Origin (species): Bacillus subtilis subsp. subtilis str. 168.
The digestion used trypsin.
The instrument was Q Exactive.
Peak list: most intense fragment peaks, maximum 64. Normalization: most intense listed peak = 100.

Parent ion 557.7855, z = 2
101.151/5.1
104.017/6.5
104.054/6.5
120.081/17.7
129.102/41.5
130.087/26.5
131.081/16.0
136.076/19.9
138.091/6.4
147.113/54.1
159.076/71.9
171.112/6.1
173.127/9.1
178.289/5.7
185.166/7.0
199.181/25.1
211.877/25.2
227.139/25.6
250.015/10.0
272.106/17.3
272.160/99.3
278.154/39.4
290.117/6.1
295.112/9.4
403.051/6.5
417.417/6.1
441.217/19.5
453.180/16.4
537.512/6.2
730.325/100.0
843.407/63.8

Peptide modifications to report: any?
Negative.

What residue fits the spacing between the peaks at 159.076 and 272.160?
The match is leucine or isoleucine (L/I): gap 113.084, residue mass 113.084.

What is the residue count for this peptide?
Residue count: 10.

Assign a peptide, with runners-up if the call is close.
1) TGLIGTMYMK - high, 99%

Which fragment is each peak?
147.113 is y1 | 278.154 is y2 | 441.217 is y3 | 730.325 is y6 | 843.407 is y7 | 159.076 is b2 | 272.160 is b3 | 129.102 is y1-H2O | 130.087 is y1-NH3 | 131.081 is a2 | 171.112 is int GL | 272.106 is int GTM-H2O | 290.117 is int GTM | 295.112 is int MY | 453.180 is int GTMY | 104.054 is immonium M | 136.076 is immonium Y